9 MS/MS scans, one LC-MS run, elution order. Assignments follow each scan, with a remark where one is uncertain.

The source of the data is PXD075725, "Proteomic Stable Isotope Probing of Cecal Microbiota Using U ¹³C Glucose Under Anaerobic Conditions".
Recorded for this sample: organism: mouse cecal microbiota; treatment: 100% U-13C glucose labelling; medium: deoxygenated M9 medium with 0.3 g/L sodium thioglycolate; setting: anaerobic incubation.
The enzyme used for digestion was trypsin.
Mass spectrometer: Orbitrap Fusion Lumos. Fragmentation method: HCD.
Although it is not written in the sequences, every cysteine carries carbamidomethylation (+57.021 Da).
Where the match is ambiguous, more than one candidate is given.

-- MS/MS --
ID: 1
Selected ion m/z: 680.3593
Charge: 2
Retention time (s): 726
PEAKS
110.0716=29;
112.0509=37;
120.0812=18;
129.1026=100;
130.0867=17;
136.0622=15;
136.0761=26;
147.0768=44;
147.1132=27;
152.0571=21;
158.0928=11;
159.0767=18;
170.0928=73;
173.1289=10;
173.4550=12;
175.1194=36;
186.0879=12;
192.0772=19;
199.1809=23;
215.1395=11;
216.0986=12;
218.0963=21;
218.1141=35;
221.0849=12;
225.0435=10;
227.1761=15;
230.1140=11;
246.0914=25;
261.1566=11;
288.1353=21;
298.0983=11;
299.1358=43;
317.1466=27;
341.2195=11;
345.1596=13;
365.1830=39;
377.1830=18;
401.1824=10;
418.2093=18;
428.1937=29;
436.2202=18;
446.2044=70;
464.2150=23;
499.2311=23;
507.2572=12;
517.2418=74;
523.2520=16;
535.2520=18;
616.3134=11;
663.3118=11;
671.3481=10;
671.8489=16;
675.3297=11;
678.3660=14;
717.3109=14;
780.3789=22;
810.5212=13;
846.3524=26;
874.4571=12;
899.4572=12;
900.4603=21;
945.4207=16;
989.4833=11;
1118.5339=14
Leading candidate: KLEDAKEELER
ID confidence: 0.90
Labelled peaks: 175.1194 is y1; 675.3297 is y5; 874.4571 is y7; 989.4833 is y8; 1118.5339 is y9; 616.3134 is y10++; 158.0928 is y1-NH3; 671.3481 is precursor-H2O++; 671.8489 is precursor-NH3++

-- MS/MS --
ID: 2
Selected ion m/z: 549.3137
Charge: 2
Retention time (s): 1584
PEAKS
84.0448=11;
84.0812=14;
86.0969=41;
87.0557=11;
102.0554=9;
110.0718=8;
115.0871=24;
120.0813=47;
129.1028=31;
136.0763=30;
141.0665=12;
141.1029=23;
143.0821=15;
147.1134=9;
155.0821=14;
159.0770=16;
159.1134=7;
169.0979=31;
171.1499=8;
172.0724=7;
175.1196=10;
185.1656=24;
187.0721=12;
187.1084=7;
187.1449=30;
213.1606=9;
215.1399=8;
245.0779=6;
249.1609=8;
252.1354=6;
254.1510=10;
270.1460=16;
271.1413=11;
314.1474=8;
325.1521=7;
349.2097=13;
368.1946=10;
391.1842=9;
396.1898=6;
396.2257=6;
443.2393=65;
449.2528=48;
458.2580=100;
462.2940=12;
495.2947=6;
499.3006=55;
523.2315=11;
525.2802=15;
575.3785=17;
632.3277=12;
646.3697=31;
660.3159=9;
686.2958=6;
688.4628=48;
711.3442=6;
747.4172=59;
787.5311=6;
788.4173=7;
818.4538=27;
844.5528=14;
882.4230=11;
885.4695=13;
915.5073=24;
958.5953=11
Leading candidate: VLPGVAAVKED
ID confidence: 0.90
Labelled peaks: 391.1842 is y3; 632.3277 is y6; 788.4173 is y8; 885.4695 is y9; 443.2393 is y9++; 213.1606 is b2; 245.0779 is y2-H2O; 185.1656 is a2; 84.0448 is imm(E-H2O); 84.0812 is imm(K-NH3); 86.0969 is imm(L/I); 102.0554 is imm(E)

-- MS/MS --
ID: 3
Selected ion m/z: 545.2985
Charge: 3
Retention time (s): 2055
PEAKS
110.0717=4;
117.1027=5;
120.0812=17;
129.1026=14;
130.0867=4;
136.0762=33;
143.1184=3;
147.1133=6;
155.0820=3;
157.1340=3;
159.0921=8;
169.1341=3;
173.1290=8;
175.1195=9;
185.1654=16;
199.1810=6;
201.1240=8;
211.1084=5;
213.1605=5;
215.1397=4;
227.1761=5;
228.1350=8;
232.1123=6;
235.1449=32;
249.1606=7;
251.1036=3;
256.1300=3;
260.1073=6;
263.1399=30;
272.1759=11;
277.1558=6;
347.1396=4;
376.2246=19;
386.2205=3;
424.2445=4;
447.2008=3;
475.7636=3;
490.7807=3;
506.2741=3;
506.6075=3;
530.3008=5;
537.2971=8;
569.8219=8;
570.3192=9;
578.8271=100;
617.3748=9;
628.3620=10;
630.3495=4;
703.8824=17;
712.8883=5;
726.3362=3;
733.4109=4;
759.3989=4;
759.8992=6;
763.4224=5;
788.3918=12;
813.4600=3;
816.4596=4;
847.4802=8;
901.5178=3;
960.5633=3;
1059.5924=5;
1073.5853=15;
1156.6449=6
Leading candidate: VQFNNAIGPYKGGIR
ID confidence: 0.45
Other possibilities: VQFNNAIGPYKGGLR - 0.45
Labelled peaks (best match): 175.1195 is y1; 847.4802 is y8; 424.2445 is y8++; 960.5633 is y9; 630.3495 is y12++; 703.8824 is y13++; 228.1350 is b2; 759.3989 is y14-NH3++; 211.1084 is b2-NH3; 120.0812 is imm(F); 136.0762 is imm(Y); 759.8992 is y14-NH3++ isotope

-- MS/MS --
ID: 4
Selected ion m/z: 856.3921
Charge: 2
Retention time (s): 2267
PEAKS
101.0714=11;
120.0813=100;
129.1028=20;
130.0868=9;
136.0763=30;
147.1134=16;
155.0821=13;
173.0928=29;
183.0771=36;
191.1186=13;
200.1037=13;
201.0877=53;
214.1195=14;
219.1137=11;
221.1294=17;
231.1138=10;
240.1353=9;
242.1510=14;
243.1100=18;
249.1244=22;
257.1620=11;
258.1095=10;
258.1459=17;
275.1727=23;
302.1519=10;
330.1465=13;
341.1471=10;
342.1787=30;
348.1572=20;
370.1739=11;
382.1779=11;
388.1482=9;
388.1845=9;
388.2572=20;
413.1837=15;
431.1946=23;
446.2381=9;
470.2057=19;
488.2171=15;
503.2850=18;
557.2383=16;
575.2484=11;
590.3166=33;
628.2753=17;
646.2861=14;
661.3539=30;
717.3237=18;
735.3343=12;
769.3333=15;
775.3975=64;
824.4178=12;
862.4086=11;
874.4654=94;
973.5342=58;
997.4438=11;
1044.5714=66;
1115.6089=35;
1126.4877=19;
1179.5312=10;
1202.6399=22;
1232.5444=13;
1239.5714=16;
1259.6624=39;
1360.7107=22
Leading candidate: VNQMIEDICYNNAK
ID confidence: 0.90
Labelled peaks: 147.1134 is y1; 446.2381 is y4; 769.3333 is y6; 997.4438 is y8; 1126.4877 is y9; 1239.5714 is y10; 214.1195 is b2; 342.1787 is b3; 129.1028 is y1-H2O; 130.0868 is y1-NH3; 101.0714 is imm(Q); 136.0763 is imm(Y)

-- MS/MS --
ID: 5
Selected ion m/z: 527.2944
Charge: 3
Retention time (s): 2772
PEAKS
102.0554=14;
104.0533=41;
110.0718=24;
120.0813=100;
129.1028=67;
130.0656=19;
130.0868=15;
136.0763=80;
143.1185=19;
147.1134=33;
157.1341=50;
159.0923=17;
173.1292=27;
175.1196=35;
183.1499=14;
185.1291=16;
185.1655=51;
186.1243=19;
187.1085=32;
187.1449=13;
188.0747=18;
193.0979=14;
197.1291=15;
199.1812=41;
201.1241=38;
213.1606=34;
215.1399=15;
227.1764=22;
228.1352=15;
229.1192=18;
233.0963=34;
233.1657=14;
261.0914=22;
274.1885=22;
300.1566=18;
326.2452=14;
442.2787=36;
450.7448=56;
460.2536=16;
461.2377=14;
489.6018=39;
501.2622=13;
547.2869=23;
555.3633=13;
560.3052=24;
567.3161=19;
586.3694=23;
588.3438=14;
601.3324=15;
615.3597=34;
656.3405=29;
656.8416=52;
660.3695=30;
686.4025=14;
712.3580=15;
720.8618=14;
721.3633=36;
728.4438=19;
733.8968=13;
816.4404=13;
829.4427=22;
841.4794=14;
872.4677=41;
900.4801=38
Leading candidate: LPDAIGIPEEELRK
ID confidence: 0.90
Labelled peaks: 147.1134 is y1; 900.4801 is y7; 450.7448 is y7++; 733.8968 is y13++; 489.6018 is y13+++; 567.3161 is b6; 129.1028 is y1-H2O; 130.0868 is y1-NH3; 183.1499 is a2; 102.0554 is imm(E)

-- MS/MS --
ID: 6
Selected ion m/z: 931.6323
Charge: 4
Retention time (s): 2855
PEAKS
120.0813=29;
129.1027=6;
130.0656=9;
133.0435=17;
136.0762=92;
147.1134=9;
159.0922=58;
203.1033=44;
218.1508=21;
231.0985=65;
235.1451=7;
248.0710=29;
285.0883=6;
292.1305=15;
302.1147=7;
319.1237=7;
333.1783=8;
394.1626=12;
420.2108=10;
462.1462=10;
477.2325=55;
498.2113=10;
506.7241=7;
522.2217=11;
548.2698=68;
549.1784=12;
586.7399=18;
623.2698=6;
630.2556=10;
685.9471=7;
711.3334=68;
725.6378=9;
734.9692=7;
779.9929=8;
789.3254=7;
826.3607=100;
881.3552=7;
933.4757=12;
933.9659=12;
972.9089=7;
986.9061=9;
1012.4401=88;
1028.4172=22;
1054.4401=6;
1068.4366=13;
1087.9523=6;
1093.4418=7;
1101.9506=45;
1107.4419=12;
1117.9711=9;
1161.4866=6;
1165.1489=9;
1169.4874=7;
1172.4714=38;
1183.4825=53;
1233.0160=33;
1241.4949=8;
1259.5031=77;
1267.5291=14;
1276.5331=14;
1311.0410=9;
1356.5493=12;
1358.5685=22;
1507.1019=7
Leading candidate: TEYQTEEGEAKRDDENCFYVSCWDYAGSDAK
ID confidence: 0.99
Labelled peaks: 147.1134 is y1; 218.1508 is y2; 333.1783 is y3; 420.2108 is y4; 477.2325 is y5; 548.2698 is y6; 711.3334 is y7; 826.3607 is y8; 1012.4401 is y9; 506.7241 is y9++; 1172.4714 is y10; 586.7399 is y10++; 1259.5031 is y11; 630.2556 is y11++; 1358.5685 is y12; 1165.1489 is y29+++; 231.0985 is b2; 394.1626 is b3; 522.2217 is b4; 623.2698 is b5; 881.3552 is b7; 1028.4172 is b17++; 685.9471 is b17+++; 1101.9506 is b18++; 734.9692 is b18+++; 1183.4825 is b19++; 789.3254 is b19+++; 1233.0160 is b20++; 1276.5331 is b21++; 1356.5493 is b22++; 1507.1019 is b24++; 129.1027 is y1-H2O; 498.2113 is y9-NH3++; 1241.4949 is y11-H2O; 1093.4418 is b18-NH3++; 1267.5291 is b21-H2O++; 203.1033 is a2; 248.0710 is int. SC; 292.1305 is int. YQ; 302.1147 is int. WD; 462.1462 is int. CWD; 549.1784 is int. SCWD; 120.0813 is imm(F); 133.0435 is imm(C(cam)); 136.0762 is imm(Y); 159.0922 is imm(W)

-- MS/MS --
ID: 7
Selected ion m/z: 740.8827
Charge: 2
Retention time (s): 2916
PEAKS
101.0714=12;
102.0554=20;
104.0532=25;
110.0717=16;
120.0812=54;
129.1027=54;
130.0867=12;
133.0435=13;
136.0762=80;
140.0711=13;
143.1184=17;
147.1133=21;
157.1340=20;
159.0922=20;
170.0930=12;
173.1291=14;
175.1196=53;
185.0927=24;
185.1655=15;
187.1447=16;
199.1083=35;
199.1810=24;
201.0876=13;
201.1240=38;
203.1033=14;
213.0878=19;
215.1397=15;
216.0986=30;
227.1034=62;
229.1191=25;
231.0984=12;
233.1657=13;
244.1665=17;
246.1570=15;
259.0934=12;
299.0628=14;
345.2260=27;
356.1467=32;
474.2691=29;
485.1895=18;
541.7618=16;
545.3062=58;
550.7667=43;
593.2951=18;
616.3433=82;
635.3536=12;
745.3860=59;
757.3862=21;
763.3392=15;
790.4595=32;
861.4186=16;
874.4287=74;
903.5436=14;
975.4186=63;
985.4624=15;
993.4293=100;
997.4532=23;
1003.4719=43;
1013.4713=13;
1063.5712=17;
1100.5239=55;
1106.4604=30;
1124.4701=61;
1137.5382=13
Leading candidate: TNTTCIFINQLR
ID confidence: 0.90
Labelled peaks: 175.1196 is y1; 790.4595 is y6; 903.5436 is y7; 1063.5712 is y8; 216.0986 is b2; 101.0714 is imm(Q); 120.0812 is imm(F); 133.0435 is imm(C(cam))

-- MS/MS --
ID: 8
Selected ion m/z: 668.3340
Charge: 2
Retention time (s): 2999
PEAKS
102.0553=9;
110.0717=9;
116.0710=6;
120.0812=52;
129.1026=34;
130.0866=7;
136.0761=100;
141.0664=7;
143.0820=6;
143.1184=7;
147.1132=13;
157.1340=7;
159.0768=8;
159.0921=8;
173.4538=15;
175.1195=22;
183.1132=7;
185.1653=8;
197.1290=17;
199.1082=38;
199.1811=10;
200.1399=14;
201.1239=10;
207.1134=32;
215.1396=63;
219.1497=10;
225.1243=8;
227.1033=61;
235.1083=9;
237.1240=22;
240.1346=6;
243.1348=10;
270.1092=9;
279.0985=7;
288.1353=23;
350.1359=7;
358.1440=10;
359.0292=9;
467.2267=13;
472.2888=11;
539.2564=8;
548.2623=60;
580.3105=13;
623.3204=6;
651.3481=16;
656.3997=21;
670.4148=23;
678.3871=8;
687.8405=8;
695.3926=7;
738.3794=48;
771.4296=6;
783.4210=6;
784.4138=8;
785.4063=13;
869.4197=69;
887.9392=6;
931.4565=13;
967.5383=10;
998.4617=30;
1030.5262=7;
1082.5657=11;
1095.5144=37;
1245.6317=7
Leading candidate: GTFVCDPEGLIK
ID confidence: 0.90
Labelled peaks: 147.1132 is y1; 656.3997 is y6; 771.4296 is y7; 931.4565 is y8; 1030.5262 is y9; 159.0768 is b2; 129.1026 is y1-H2O; 130.0866 is y1-NH3; 141.0664 is b2-H2O; 288.1353 is b3-H2O; 102.0553 is imm(E); 120.0812 is imm(F)

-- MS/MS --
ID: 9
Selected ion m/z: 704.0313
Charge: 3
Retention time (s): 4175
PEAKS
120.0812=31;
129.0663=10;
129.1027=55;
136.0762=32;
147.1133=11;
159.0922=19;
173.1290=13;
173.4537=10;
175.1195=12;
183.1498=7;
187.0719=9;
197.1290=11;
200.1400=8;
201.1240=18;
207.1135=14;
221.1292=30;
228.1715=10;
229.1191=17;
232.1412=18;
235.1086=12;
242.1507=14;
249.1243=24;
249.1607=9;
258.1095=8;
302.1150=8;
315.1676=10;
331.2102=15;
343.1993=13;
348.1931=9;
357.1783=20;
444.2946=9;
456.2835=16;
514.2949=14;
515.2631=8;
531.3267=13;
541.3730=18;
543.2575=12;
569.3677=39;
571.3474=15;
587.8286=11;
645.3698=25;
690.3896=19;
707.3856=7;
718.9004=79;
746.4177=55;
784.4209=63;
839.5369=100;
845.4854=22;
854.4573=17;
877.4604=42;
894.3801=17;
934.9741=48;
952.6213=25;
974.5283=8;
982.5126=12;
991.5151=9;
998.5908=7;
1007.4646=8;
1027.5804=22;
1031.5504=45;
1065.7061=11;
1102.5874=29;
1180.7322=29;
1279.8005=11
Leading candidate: GALDWMGPFHDAIKPVVEK
ID confidence: 0.99
Labelled peaks: 147.1133 is y1; 571.3474 is y5; 998.5908 is y9; 690.3896 is y12++; 718.9004 is y13++; 784.4209 is y14++; 877.4604 is y15++; 934.9741 is y16++; 991.5151 is y17++; 129.0663 is b2; 242.1507 is b3; 357.1783 is b4; 543.2575 is b5; 129.1027 is y1-H2O; 456.2835 is y4-H2O; 982.5126 is y17-H2O++; 515.2631 is a5; 120.0812 is imm(F); 159.0922 is imm(W)
Likely interfering peptide: TFVSNGCQIAGEVTNSIVGR/3 at m/z 703.68, with 175.1195 is y1; 232.1412 is y2; 249.1243 is b2; 331.2102 is y3; 348.1931 is b3; 444.2946 is y4; 531.3267 is y5; 645.3698 is y6; 746.4177 is y7; 845.4854 is y8; 894.3801 is b8; 974.5283 is y9; 1007.4646 is b9; 1031.5504 is y10; 1102.5874 is y11